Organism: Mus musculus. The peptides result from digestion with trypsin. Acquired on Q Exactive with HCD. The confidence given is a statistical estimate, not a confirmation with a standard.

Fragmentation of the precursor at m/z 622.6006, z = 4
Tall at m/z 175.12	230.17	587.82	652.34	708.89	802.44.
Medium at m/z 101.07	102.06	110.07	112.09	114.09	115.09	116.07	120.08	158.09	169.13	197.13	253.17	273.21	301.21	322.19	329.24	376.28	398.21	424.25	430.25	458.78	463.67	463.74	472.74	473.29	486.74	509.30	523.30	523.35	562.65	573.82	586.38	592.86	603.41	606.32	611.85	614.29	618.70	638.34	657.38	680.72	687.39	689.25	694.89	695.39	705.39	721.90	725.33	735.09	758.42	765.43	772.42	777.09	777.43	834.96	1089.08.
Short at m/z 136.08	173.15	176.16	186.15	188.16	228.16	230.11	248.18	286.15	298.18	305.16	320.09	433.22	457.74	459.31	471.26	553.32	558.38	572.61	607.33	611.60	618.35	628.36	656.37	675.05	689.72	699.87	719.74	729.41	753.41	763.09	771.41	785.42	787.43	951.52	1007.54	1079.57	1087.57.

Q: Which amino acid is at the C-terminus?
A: That is arginine (R).

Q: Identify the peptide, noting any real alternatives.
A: (+229.16)-AEK(+229.16)EEEELLRPVTTTQR, high

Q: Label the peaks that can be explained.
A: 101.07 (imm(Q)); 102.06 (imm(E)); 112.09 (imm(R-17)); 158.09 (y1-17); 169.13 (internal PV-28); 175.12 (y1); 197.13 (internal PV); 230.11 (internal TQ); 230.17 (whole tag); 273.21 (a1); 286.15 (y2-17); 298.18 (internal PVT); 301.21 (b1); 430.25 (b2); 458.78 (b4^2+); 471.26 (y8-17^2+); 523.30 (b5^2+); 562.65 (b10^3+); 587.82 (b6^2+); 592.86 (y10^2+); 606.32 (y5); 618.35 (p-17^4+); 652.34 (b7^2+); 657.38 (y11^2+); 695.39 (b14^3+); 705.39 (y6); 708.89 (b8^2+); 721.90 (y12^2+); 765.43 (b9^2+); 777.43 (y13-18^2+); 785.42 (y7-17); 802.44 (y7); 834.96 (b10-17^2+)

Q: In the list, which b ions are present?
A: b1, b2, b4, b5, b6, b7, b8, b9, b10 and b14.

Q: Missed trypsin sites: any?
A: Uncut after K3; total 1.

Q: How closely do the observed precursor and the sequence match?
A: That is an error of -0.5 ppm, since the calculated m/z is 622.6009.